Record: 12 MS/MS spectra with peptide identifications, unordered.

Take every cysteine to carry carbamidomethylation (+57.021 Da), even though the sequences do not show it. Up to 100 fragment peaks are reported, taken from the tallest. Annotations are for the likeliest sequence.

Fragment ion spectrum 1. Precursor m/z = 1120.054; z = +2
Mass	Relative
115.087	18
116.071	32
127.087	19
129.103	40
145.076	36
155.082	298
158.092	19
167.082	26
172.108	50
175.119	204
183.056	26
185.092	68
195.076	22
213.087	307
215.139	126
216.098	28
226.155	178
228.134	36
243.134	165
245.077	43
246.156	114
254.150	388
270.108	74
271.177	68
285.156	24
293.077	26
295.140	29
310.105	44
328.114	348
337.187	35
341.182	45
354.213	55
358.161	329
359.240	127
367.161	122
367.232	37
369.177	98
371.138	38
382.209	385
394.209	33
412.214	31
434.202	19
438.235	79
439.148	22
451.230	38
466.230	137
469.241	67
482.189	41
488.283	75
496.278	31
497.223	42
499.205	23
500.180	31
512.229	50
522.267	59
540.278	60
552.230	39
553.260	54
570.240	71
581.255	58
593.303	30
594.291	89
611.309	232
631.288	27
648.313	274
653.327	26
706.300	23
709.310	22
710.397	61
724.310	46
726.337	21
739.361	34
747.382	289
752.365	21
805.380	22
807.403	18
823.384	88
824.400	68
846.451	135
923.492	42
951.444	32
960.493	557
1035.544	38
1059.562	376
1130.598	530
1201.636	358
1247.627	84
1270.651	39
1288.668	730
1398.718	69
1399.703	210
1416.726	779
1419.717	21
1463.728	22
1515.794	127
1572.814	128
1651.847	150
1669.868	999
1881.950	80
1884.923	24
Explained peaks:
y16 1669.868
y13 1416.726
y12 1288.668
y8 960.493
y10 1130.598
internal PGV 254.150
internal PGVQ 382.209
y9 1059.562
y11 1201.636
internal DPD 328.114
b3 358.161
internal DP 213.087
internal PG 155.082
y6 747.382
y5 648.313
y13-17 1399.703
y1 175.119
b2 243.134
y16-18 1651.847
internal PDPGV 466.230
y7 846.451
y15 1572.814
y3 359.240
y14 1515.794
a2 215.139
internal PDPG 367.161
y2 246.156
internal DPGV 369.177
internal PDPGVQ 594.291
b8 823.384
y18 1881.950
y4 488.283
internal DPG 270.108
b5 570.240
y13-18 1398.718
internal DP-28 185.092
internal PGVQS 469.241
internal PGVQSA 540.278
b7 724.310
internal ED 245.077
b5-18 552.230
y12-18 1270.651
internal VQ 228.134
b9 951.444
internal QS 216.098
y5-17 631.288
internal GVQ 285.156
b7-18 706.300
b8-18 805.380
internal PG-28 127.087
y1-17 158.092
Proposed sequence: LEDPDPGVQSAAVNVVCELAR
ID confidence: 99%
Other candidates: none

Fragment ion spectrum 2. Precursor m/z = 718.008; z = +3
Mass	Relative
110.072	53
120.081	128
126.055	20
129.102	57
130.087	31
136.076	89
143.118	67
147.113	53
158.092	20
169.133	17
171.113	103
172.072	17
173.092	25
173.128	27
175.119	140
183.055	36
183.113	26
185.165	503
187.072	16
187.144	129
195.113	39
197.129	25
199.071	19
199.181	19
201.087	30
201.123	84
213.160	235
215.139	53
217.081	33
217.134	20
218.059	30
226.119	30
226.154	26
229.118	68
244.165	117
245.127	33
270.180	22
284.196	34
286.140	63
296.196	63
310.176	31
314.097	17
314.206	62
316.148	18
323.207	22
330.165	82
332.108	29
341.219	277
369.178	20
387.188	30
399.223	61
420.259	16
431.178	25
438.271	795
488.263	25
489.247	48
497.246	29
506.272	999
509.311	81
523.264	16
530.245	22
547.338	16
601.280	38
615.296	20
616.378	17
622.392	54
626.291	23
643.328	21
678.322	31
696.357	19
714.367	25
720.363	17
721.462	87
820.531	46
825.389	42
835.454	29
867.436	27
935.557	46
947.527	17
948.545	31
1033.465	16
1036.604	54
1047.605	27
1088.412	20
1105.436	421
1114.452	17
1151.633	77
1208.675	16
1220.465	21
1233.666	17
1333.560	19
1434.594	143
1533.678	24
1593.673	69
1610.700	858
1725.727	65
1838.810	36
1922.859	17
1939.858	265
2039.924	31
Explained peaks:
y4 506.272
y13 1610.700
a2 185.165
y16 1939.858
b2 213.160
y1 175.119
internal TL-28 187.144
immonium F 120.081
internal VT 201.123
internal TLD 330.165
y13-17 1593.673
internal LD 229.118
y14 1725.727
b3-18 296.196
b3 314.206
internal TL 215.139
y4-17 489.247
y7 825.389
y15 1838.810
y2-17 245.127
y6 678.322
internal PQ 226.119
internal DPQR 497.246
internal VT-28 173.128
internal VT-18 183.113
internal TL-18 197.129
y4-18 488.263
internal PQRDE 626.291
y1-17 158.092
y9 1114.452
Proposed sequence: IVTLDPQRDECFGDPFSR
ID confidence: 99%
Other candidates: none

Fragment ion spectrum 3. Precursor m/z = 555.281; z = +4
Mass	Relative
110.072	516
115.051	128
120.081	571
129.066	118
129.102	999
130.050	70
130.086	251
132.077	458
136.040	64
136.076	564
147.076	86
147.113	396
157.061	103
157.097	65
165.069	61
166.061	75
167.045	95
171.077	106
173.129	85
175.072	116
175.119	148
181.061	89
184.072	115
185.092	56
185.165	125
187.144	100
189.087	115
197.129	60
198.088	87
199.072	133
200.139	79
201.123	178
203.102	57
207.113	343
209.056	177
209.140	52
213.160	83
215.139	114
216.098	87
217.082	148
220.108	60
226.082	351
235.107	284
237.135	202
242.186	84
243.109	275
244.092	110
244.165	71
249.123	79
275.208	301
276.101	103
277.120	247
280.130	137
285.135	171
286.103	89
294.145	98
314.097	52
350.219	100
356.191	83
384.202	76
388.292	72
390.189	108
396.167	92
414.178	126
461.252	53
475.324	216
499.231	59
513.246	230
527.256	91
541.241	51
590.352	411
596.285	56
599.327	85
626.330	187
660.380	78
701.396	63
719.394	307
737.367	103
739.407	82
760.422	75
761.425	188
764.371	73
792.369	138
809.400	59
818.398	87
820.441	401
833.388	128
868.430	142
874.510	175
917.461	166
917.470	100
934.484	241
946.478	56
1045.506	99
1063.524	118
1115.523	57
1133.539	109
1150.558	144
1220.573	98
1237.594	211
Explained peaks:
y1-18 129.102
immonium F 120.081
immonium H 110.072
y5 590.352
y7 820.441
y1 147.113
b2-17 226.082
y6 719.394
y2 275.208
b2 243.109
y1-17 130.086
y8 934.484
internal VHFE 513.246
y4 475.324
y11 1237.594
y8-17 917.461
y10 1150.558
b7 868.430
internal HFE 414.178
y9 1063.524
y10-17 1133.539
internal LVH 350.219
y11-17 1220.573
internal HFE-18 396.167
b3 356.191
internal VHF 384.202
y3 388.292
Proposed sequence: NQLVHFEISSENTEDSLKK
ID confidence: 99%
Other candidates: none

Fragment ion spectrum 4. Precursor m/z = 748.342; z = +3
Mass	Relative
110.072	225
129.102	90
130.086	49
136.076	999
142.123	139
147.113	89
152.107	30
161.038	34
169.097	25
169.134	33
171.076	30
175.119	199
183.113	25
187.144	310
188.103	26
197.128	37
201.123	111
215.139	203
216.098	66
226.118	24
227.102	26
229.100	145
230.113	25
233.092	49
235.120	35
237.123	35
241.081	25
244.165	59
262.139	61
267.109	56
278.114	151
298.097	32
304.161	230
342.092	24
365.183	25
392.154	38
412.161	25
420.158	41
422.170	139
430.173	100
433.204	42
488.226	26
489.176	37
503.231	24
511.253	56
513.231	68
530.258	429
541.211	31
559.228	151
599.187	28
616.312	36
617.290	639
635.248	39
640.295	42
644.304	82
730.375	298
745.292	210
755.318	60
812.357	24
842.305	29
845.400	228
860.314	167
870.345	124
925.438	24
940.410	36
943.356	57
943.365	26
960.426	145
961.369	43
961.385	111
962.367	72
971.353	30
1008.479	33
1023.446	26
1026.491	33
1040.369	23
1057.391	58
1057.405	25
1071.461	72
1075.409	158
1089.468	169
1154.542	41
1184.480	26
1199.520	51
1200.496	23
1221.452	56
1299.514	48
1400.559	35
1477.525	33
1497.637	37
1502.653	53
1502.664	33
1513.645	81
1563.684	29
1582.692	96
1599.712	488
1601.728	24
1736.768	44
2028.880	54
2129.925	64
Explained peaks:
immonium Y 136.076
y5 617.290
y14 1599.712
y4 530.258
a2 187.144
y6 730.375
y2 304.161
y7 845.400
immonium H 110.072
b2 215.139
y1 175.119
y9 1089.468
y8 960.426
internal IS 201.123
internal YEH 430.173
y14-17 1582.692
b5 644.304
b13 1513.645
y9-18 1071.461
y4-17 513.231
y18 2129.925
internal EH 267.109
internal PPSTQ 511.253
y17 2028.880
y10-18 1199.520
y15 1736.768
y3 433.204
internal PPSTQE 640.295
b10 1154.542
b2-18 197.128
a5 616.312
internal HP 235.120
b9 1026.491
y13 1502.664
b9-18 1008.479
internal PE 227.102
internal IS-18 183.113
internal TQ 230.113
internal YEH-18 412.161
b8 925.438
y10-17 1200.496
Proposed sequence: ITYEHPPSTQEDDISPEER
ID confidence: 99%
Other candidates: none

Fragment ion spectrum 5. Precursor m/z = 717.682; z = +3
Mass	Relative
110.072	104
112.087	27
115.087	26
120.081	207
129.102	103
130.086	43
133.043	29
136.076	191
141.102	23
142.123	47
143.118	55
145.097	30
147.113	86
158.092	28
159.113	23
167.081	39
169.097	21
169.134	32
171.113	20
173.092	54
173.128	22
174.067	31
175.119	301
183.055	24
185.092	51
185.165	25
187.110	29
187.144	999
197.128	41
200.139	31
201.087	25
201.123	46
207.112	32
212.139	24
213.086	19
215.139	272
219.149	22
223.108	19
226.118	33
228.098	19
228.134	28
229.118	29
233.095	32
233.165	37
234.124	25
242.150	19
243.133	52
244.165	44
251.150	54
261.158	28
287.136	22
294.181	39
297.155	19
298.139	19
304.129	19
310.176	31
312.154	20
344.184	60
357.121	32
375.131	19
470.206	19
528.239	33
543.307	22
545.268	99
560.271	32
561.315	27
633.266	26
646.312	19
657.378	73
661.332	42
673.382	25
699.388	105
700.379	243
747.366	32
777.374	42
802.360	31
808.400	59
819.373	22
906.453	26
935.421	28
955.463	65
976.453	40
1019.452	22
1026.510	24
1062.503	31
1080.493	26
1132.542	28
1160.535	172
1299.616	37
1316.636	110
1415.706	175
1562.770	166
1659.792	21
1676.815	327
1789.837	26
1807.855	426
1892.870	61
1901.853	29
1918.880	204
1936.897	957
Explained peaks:
a2 187.144
y17 1936.897
y16 1807.855
y15 1676.815
y1 175.119
b2 215.139
immonium F 120.081
y17-18 1918.880
y13 1415.706
y11 1160.535
y14 1562.770
y12 1316.636
y5 545.268
b3 344.184
internal IE 243.133
internal PS 185.092
b2-18 197.128
internal PS-18 167.081
y12-17 1299.616
internal PQ 226.118
y5-17 528.239
internal EMN-18 357.121
internal MT 233.095
y7 747.366
y9 935.421
y1-17 158.092
immonium R-17 112.087
y16-18 1789.837
y2-17 287.136
y15-17 1659.792
y6 646.312
internal EMN 375.131
Proposed sequence: TIEMNFVRPQGMTTPSGER
ID confidence: 99%
Other candidates: none

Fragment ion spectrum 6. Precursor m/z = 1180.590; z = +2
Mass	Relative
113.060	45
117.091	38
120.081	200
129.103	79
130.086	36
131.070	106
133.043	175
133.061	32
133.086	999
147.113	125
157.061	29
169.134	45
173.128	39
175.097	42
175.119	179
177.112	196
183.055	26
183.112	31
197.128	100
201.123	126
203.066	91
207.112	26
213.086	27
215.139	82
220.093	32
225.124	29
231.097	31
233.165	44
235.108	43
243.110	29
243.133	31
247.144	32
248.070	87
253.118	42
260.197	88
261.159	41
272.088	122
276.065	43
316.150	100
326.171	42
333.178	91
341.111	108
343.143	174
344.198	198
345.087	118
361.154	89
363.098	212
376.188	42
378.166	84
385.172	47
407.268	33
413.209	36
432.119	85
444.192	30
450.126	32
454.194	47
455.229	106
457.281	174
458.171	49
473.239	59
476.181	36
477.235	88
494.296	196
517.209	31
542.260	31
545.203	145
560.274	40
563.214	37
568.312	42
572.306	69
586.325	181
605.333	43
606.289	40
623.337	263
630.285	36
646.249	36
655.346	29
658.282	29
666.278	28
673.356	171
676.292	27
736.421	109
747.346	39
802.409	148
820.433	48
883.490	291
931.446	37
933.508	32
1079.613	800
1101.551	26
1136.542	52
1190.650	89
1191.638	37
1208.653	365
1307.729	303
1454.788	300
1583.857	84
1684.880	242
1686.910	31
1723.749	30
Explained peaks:
y9 1079.613
y10 1208.653
y11 1307.729
y12 1454.788
y7 883.490
y5 623.337
y14 1684.880
internal SDC 363.098
immonium F 120.081
internal PVF 344.198
y4 494.296
internal PVFIE 586.325
immonium C(cam) 133.043
internal PVFI 457.281
internal CSL-18 343.143
internal PVFIES 673.356
b5-18 545.203
b2 201.123
y1 147.113
internal SDC-18 345.087
y6 736.421
b3 316.150
internal PV 197.128
internal SD 203.066
internal CSL 361.154
y10-18 1190.650
internal TEFV 477.235
y2 260.197
internal CS 248.070
internal TEF 378.166
internal LT 215.139
y1-18 129.103
internal FVEP 473.239
b4-18 458.171
internal PV-28 169.134
internal FI-28 233.165
internal SF 235.108
internal DC 276.065
y5-18 605.333
internal VEP 326.171
internal EFV 376.188
internal FI 261.159
a2 173.128
b5 563.214
y10-17 1191.638
b4 476.181
y1-17 130.086
y3 407.268
internal SDCS 450.126
internal FV 247.144
internal TE 231.097
internal IE 243.133
b2-18 183.112
b6-18 658.282
internal IE-18 225.124
internal TE-18 213.086
b6 676.292
internal SF-28 207.112
Proposed sequence: LSDCSLTEFVEPVFIESFIK
ID confidence: 99%
Other candidates: none

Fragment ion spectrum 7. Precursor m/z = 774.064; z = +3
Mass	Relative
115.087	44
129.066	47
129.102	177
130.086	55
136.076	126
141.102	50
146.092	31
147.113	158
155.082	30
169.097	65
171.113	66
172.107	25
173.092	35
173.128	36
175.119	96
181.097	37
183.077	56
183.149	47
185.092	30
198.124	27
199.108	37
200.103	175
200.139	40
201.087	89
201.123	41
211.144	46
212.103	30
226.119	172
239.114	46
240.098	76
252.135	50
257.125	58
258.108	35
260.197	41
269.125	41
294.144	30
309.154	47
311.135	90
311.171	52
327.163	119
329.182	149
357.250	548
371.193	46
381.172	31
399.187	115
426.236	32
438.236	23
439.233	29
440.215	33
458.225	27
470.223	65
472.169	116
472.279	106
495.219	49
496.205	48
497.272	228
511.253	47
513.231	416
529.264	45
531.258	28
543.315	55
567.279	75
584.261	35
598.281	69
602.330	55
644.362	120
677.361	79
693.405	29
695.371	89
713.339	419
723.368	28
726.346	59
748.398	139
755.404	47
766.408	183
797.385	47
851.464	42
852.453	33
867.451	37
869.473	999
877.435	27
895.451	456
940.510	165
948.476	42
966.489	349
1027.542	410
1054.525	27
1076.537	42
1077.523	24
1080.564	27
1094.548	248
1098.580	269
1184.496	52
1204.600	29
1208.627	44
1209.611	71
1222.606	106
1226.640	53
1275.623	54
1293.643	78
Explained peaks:
y8 869.473
y3 357.250
b9 895.451
internal PQTAD 513.231
y10 1027.542
b10 966.489
y11 1098.580
b11 1094.548
b5 497.272
b8 766.408
y1-18 129.102
internal AQ 200.103
internal PQ 226.119
y9 940.510
y1 147.113
b3 329.182
b8-18 748.398
y6 644.362
internal PTAE 399.187
y4 472.279
b12 1222.606
b7 695.371
internal AE 201.087
b7-18 677.361
b13 1293.643
internal PAPTAE 567.279
y12-17 1209.611
internal PTAEAQ 598.281
internal PT-28 171.113
internal PTAEA 470.223
internal PA 169.097
internal QQ 257.125
internal AE-18 183.077
y1-17 130.086
y5 543.315
b13-18 1275.623
y12 1226.640
b3-18 311.171
internal PA-28 141.102
internal PL-28 183.149
internal PL 211.144
y12-18 1208.627
b11-18 1076.537
y8-18 851.464
b10-18 948.476
y2 260.197
b2 200.139
internal PT-18 181.097
internal PT 199.108
a9 867.451
internal TA 173.092
y8-17 852.453
b4 426.236
internal TA-18 155.082
b12-18 1204.600
y11-18 1080.564
internal PQ-28 198.124
b9-18 877.435
internal AQ-28 172.107
b11-17 1077.523
internal PAPTA 438.236
Proposed sequence: KAEPAPTAEAQQASAPQTADPLK
ID confidence: 99%
Other candidates: none

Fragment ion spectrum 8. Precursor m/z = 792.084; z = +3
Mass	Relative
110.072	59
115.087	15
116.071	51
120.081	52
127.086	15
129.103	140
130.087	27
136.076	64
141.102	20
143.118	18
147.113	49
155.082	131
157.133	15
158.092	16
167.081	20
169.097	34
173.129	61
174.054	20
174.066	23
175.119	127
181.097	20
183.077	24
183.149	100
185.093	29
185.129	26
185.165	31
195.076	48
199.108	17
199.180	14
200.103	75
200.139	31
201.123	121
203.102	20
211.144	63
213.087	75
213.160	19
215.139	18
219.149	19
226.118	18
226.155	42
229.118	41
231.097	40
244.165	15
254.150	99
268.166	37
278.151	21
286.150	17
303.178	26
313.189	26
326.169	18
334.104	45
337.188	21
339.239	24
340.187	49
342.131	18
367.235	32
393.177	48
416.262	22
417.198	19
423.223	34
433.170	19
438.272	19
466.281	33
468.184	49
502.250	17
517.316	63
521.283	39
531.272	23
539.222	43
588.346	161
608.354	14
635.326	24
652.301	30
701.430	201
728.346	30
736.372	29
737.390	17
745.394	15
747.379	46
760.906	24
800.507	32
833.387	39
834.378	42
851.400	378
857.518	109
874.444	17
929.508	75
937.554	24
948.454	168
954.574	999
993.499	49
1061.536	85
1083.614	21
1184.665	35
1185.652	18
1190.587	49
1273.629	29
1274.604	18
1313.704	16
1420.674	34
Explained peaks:
y9 954.574
b8 851.400
y6 701.430
b9 948.454
y5 588.346
internal PG 155.082
y1 175.119
y8 857.518
internal PI-28 183.149
internal PGV 254.150
b10 1061.536
b2 200.103
internal DP 213.087
internal PI 211.144
immonium H 110.072
b11 1190.587
internal PIE 340.187
internal HNTD 468.184
b8-17 834.378
internal ET 231.097
b5 521.283
b8-18 833.387
y11 1184.665
b13 1420.674
y7 800.507
internal PGVL 367.235
internal VL-28 185.165
internal DP-28 185.093
b7 736.372
y2 303.178
internal IA 185.129
b3 313.189
b6 635.326
y9-17 937.554
b2-17 183.077
b10^2 531.272
y3 416.262
y10 1083.614
internal ET-28 203.102
internal PGVLA 438.272
internal VL 213.160
b8-18^2 417.198
b12-17 1274.604
internal DPI 326.169
internal TL 215.139
y2-17 286.150
y12 1313.704
y1-17 158.092
internal PG-28 127.086
internal IA-28 157.133
Proposed sequence: AQIAHNTDPIETEPGVLATLQR
ID confidence: 99%
Other candidates: none

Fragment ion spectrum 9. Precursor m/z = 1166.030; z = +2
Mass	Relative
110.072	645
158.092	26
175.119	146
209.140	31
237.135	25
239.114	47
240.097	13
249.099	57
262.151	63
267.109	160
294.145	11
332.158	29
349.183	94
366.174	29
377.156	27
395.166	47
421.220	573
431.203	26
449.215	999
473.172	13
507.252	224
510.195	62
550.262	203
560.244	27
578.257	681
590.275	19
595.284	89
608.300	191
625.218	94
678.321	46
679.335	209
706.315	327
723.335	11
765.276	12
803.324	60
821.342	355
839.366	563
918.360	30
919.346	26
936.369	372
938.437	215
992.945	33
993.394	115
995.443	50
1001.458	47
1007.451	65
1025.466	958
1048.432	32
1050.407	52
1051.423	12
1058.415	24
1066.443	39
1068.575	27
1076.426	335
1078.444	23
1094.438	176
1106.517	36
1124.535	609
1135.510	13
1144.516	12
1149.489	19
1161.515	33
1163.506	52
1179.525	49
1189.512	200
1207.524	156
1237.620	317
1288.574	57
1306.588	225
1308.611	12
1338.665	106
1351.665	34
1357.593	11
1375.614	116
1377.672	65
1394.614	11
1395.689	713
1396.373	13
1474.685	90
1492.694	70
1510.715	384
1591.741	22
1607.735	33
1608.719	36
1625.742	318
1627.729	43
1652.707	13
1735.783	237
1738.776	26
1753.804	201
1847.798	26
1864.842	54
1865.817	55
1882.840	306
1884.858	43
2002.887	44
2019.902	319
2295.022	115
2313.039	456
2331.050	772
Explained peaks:
b4 449.215
y10 1025.466
precursor 2331.050
y14 1395.689
b5 578.257
immonium H 110.072
y11 1124.535
a4 421.220
y8 839.366
y15 1510.715
b8 936.369
b7 821.342
b10-18 1076.426
b6 706.315
y19 2019.902
y16 1625.742
y12 1237.620
y18 1882.840
y17-18 1735.783
b12 1306.588
y5 507.252
y9 938.437
y7 679.335
a5 550.262
y17 1753.804
b11-18 1189.512
y6 608.300
b10 1094.438
internal HE 267.109
b11 1207.524
y1 175.119
b13-18 1375.614
b9 993.394
y13 1338.665
y3 349.183
b14-18 1474.685
b14 1492.694
y10-18 1007.451
y14-18 1377.672
y2 262.151
internal HEQD 510.195
b7-18 803.324
b12-18 1288.574
internal HE-18 249.099
y18-17 1865.817
y18-18 1864.842
a11 1179.525
y19-18^2 1001.458
internal HEQ 395.166
internal HE-28 239.114
a6 678.321
y19-17 2002.887
a10 1066.443
y16-17 1608.719
y11-18 1106.517
y16-18 1607.735
internal VH-28 209.140
b8-18 918.360
y3-17 332.158
internal HEQ-18 377.156
b5-18 560.244
y1-17 158.092
b8-17 919.346
b4-18 431.203
internal VH 237.135
b15 1652.707
b3-18 294.145
Proposed sequence: (pyro)-QTVHEQDDGTIVSVCATGTSSR
ID confidence: 99%
Other candidates: none

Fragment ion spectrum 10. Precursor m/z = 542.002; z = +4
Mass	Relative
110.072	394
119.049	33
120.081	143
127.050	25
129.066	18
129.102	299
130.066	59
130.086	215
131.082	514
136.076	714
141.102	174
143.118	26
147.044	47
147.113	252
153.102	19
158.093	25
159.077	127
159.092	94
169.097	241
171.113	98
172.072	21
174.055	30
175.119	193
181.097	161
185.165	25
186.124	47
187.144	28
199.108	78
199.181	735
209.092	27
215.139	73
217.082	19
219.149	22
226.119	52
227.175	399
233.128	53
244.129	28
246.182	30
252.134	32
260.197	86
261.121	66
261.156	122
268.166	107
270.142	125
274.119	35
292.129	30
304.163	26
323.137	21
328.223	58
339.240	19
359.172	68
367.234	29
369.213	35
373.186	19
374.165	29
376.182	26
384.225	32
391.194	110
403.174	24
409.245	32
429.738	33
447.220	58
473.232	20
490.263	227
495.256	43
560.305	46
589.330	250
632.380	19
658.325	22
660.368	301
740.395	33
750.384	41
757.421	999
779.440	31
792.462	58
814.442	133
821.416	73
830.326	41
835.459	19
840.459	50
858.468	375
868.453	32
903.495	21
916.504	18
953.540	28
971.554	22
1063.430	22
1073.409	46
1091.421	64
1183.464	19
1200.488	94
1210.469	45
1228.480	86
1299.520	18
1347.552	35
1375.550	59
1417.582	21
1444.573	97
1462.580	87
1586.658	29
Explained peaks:
a2 131.082
immonium H 110.072
y1-18 129.102
y1 147.113
y1-17 130.086
immonium F 120.081
b2 159.077
immonium W 159.092
y2 260.197
y6 779.440
y5 632.380
y7 916.504
Proposed sequence: SAGNEEREDSSSHFSWVLK
ID confidence: 90%
Other candidates: none

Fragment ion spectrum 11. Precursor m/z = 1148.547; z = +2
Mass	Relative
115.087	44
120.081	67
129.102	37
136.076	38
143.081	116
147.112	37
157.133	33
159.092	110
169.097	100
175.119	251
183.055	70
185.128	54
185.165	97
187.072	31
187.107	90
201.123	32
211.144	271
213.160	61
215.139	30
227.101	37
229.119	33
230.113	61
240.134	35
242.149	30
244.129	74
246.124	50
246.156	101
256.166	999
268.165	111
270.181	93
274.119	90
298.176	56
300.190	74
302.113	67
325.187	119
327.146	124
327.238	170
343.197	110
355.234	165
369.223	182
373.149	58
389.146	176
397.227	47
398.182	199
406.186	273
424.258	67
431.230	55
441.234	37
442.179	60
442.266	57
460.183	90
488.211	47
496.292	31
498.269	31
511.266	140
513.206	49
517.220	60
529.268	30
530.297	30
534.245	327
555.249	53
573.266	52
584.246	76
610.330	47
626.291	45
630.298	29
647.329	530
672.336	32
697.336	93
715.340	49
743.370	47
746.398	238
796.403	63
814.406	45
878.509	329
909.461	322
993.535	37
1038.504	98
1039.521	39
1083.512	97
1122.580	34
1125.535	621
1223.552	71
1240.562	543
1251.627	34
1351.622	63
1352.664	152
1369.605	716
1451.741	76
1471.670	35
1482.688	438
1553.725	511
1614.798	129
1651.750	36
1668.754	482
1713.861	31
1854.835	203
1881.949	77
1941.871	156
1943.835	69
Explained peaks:
b3 256.166
y11 1369.605
y9 1125.535
y10 1240.562
y5 647.329
y13 1553.725
y14 1668.754
y12 1482.688
y4 534.245
y7 909.461
y3 406.186
y1 175.119
y6 746.398
y15 1854.835
internal SWD 389.146
a4 327.238
b4 355.234
y16 1941.871
b2 143.081
immonium W 159.092
y2 246.156
internal VS-18 169.097
y8 1038.504
internal LV-28 185.165
internal SW 274.119
internal SWDA 460.183
internal VS 187.107
internal LVS 300.190
internal WD 302.113
b5-18 424.258
b8-18 796.403
internal LV 213.160
y4-17 517.220
internal WDA 373.149
b5 442.266
internal AL 185.128
internal SW-28 246.124
internal VSWD 488.211
b7 743.370
b6-18 610.330
b8 814.406
a2 115.087
immonium Y 136.076
internal AL-28 157.133
internal DA 187.072
internal LQ 242.149
y5-17 630.298
Proposed sequence: AALVSWDALEDSEYVLQCAR
ID confidence: 99%
Other candidates: none

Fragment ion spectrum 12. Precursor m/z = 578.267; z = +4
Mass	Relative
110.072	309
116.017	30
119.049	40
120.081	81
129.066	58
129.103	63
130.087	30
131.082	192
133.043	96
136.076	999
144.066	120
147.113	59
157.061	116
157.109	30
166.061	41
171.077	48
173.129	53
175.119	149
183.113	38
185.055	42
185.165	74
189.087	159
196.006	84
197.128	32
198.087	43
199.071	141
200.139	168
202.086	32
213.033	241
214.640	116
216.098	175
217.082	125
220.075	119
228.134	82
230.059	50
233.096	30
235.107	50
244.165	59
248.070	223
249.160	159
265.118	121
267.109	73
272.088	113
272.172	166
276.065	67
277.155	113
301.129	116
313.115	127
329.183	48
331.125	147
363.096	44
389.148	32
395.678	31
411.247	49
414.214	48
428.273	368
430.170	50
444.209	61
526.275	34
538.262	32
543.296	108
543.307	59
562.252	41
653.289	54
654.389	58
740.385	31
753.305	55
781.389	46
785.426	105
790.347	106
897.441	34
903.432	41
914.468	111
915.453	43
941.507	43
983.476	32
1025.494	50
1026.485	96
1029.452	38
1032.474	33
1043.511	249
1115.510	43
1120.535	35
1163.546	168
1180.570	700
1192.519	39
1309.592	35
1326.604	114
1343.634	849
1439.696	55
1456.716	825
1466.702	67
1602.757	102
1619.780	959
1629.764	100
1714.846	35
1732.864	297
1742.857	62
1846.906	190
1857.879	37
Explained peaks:
immonium Y 136.076
y12 1619.780
y10 1343.634
y11 1456.716
y9 1180.570
y3 428.273
immonium H 110.072
y13 1732.864
y8 1043.511
b2 248.070
y14 1846.906
internal TN 216.098
internal NL-28 200.139
y9-17 1163.546
y2 272.172
internal DT-28 189.087
internal LY-28 249.160
y1 175.119
internal DTN 331.125
internal DT-18 199.071
internal DTN-18 313.115
internal DT 217.082
a2 220.075
y3^2 214.640
internal YH 301.129
y10-17 1326.604
internal LY 277.155
y7 914.468
y4 543.296
y6 785.426
y12-17 1602.757
y8-17 1026.485
immonium C(cam) 133.043
internal NL 228.134
internal HE 267.109
internal CD 276.065
internal DTNL 444.209
y11-17 1439.696
internal YHE 430.170
b2-18 230.059
y8-18 1025.494
y3-17 411.247
internal TNL 329.183
internal LYH 414.214
b3 363.096
internal TN-18 198.087
y13-18 1714.846
y7-17 897.441
y4-17 526.275
y1-18 157.109
Proposed sequence: SCDTNLYLYHEELEDRPR
ID confidence: 99%
Other candidates: none

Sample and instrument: The study covers Spodoptera frugiperda and Trichoplusia ni. Peptides were generated by digestion with trypsin. These are deconvoluted peaks, so an ion of higher charge, the precursor included, can appear at its 1+ m/z.